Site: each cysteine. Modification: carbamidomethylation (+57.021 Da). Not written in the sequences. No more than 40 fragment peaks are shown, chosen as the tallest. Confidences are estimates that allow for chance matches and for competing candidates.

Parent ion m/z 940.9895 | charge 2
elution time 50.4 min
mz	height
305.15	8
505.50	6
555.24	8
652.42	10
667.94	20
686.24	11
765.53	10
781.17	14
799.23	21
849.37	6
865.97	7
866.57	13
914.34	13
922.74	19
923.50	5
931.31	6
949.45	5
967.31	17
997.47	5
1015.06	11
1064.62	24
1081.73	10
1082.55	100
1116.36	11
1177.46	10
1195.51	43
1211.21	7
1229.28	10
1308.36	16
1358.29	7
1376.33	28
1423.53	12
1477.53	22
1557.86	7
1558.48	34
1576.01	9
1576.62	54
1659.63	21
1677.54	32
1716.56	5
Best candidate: SLADADLIDTTLM[Oxidation]TVTGK
Posterior probability: 90%
Runners-up: none close
Molecular formula: C79H137N19O31S; Calculated mass: 1879.9449 Da; Mass error: +10.4 ppm; Taxon: Acetobacterium wieringae; Neutral mass: 1879.964 Da
Matched peaks: y3 305.15; b6-H2O 555.24; y6 652.42; b7-H2O 667.94; b7 686.24; y7 765.53; b8-H2O 781.17; b8 799.23; y8-NH3 849.37; y8 866.57; b9 914.34; y9-H2O 949.45; y9 967.31; b10-H2O 997.47; y10 1082.55; b11 1116.36; y11-H2O 1177.46; y11 1195.51; b12-H2O 1211.21; b12 1229.28; y12 1308.36; b13-H2O 1358.29; b13 1376.33; y13 1423.53; b14 1477.53; b15-H2O 1558.48; b15 1576.62; b16-H2O 1659.63; b16 1677.54; b17-H2O 1716.56

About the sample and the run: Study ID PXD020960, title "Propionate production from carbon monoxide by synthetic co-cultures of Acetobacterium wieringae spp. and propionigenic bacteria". Species listed for the study: Acetobacterium wieringae and Anaerotignum neopropionicum DSM 3847. The sample: strain: Acetobacterium wieringae strain JM + Anaerotignum neopropionicum DSM 3847; material: cell pellet; treatment: carbon monoxide with 20 mM acetate; medium: basal medium with 1 mM formate, 0.1 g/L yeast extract, 20 mM acetate, CO/N2/CO2 (50:30:20) headspace; time: day 15; extract: SDS lysate, in-gel trypsin digest; fraction: gel slice 2. Peptides were generated by digestion with trypsin. Tandem mass spectra were obtained on LTQ Orbitrap by means of CID fragmentation. Fragment masses are of low resolution, good to about 0.5 m/z.